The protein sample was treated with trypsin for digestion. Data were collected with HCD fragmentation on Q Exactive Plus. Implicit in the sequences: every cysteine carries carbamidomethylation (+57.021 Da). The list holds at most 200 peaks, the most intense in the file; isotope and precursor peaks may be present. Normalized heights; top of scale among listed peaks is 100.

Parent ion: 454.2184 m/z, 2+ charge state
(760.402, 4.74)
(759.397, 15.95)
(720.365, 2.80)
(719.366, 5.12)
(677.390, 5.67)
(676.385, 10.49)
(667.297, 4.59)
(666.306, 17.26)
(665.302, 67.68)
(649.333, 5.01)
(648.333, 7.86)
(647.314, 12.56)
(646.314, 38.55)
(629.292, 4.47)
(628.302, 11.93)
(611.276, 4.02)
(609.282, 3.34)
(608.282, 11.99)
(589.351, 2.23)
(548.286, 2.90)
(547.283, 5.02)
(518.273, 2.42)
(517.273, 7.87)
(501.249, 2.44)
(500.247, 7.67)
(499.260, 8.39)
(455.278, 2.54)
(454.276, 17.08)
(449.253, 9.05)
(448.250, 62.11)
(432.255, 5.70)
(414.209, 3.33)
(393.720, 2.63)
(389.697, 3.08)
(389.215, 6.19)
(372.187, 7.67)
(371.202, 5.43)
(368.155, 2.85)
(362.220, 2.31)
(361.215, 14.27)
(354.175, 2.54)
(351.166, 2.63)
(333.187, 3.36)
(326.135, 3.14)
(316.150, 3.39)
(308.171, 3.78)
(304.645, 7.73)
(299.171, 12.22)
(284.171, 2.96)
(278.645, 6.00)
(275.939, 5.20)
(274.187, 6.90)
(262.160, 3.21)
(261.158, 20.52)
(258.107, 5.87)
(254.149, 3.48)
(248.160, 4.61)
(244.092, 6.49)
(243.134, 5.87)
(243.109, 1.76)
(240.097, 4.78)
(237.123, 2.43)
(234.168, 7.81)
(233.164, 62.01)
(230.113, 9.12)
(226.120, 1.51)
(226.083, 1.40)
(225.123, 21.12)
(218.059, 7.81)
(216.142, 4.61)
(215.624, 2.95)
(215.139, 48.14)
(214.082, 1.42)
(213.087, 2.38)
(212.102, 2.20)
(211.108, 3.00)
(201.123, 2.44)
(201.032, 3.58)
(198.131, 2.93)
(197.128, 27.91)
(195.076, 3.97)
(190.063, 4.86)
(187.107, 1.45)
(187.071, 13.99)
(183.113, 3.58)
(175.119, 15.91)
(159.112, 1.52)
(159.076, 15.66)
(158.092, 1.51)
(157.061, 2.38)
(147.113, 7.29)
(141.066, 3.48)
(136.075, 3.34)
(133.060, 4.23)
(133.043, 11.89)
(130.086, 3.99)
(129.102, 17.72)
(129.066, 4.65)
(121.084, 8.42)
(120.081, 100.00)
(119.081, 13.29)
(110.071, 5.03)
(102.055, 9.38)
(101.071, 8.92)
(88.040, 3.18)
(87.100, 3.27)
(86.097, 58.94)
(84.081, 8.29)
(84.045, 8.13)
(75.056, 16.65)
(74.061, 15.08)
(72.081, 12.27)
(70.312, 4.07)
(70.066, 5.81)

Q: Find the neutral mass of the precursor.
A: Taking the proton mass 1.00728 off the m/z and then multiplying by 2 gives 906.422 Da.

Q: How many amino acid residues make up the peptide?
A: Peptide length = 8 residues.

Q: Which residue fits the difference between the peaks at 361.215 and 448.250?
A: A gap of 87.035 fits serine (S), residue mass 87.032.

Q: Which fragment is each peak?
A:
- y1 +R, 175.119
- y2 +V, 274.187
- y3 +S, 361.215
- y4 +S, 448.250
- y5 +C, 608.282
- y5^2, 304.645
- y6 +G, 665.302
- y7^2 +L, 389.697
- b2 +EL, 243.134
- y1-NH3, 158.092
- y4-H2O^2, 215.624
- b2-H2O, 225.123
- a1, 102.055
- a2, 215.139
- imm V, 72.081
- imm E-H2O, 84.045
- imm L/I, 86.097
- imm C(cam), 133.043
- imm L/I isotope, 87.100
- a2 isotope, 216.142
- y3 isotope, 362.220
- y4 isotope, 449.253
- y5 isotope, 609.282
- y6 isotope, 666.306

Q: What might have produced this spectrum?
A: ELGCSSVR, probability 99%

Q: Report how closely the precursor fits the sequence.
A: Theoretical m/z 454.2187; mass error -0.7 ppm.